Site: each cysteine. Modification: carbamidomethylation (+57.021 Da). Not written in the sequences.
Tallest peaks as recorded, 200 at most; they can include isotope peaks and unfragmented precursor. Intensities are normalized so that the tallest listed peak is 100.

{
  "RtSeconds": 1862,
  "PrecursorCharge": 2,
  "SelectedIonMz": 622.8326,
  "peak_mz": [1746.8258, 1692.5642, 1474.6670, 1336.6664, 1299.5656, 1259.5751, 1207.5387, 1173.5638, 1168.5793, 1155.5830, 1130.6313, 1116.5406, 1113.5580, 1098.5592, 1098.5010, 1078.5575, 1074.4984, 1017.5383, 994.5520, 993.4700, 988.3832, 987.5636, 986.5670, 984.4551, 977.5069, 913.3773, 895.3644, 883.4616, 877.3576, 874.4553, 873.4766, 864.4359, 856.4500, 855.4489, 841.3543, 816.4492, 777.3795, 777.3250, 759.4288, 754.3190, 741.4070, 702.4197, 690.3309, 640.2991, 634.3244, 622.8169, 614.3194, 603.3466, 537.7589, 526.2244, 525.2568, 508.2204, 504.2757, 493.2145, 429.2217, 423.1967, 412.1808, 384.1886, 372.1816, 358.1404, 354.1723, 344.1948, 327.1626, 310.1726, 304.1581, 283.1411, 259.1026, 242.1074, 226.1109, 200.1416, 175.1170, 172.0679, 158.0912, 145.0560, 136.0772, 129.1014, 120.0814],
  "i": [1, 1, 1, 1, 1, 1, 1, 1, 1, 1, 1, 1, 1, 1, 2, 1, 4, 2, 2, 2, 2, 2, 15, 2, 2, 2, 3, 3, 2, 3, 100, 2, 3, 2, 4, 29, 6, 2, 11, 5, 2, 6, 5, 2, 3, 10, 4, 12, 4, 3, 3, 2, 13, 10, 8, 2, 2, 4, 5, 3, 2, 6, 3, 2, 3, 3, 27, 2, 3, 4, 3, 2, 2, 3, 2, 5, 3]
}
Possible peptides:
#1 SGNLGGGVVSIER, high, 99%
Modified residues: none
Formula: C51H89N17O19
Monoisotopic mass: 1243.6521 Da
Share of listed intensity explained: 60%
Backbone bonds with an ion: 9 of 12
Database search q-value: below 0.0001
Neutral mass: 1243.651 Da
Interpreted peaks: 158.0912 [y1-NH3] | 175.1170 [y1] | 259.1026 [b3] | 304.1581 [y2] | 354.1723 [b4-H2O] | 372.1816 [b4] | 412.1808 [b5-NH3] | 504.2757 [y4] | 526.2244 [b7-NH3] | 603.3466 [y5] | 614.3194 [precursor-NH3 2+] | 702.4197 [y6] | 759.4288 [y7] | 816.4492 [y8] | 855.4489 [y9-H2O] | 856.4500 [y9-NH3] | 873.4766 [y9] | 986.5670 [y10] | 987.5636 [y10 iso1]

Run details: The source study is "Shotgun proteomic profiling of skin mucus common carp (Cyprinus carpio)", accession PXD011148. The specimen is from Cyprinus carpio. Conditions of this sample: material: skin mucus; treatment: Ichthyophthirius multifiliis exposure by cohabitation; time: 9 days post-exposure; group: exposed 9 days. Proteins were proteolysed with trypsin. Spectrometer: TripleTOF 5600.